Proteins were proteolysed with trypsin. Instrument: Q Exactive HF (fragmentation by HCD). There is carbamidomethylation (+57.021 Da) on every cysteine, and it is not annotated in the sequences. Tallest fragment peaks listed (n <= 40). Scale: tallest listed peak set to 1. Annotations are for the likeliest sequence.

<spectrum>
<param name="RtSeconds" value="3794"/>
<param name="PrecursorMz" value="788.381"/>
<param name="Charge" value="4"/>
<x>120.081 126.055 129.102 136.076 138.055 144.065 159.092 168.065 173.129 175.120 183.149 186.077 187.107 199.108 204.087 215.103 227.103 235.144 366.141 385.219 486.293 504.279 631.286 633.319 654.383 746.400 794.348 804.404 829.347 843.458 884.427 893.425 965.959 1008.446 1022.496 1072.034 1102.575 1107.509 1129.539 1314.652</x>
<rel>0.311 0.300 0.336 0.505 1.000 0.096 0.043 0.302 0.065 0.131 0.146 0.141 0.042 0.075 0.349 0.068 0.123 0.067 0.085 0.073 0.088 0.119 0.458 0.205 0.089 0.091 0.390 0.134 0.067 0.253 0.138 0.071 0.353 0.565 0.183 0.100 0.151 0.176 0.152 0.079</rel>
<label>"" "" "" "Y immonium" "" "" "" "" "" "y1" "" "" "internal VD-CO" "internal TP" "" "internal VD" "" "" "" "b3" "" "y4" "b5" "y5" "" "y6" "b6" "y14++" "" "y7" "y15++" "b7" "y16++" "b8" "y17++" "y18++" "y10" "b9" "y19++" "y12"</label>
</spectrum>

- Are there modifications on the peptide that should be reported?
  Negative.

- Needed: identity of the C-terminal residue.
  R (arginine).

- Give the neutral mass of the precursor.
  In daltons, 3149.495, from (m/z − 1.00728) × 4.

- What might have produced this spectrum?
  RLDMDYVDVLYCHRPDASTPIEETVR 99%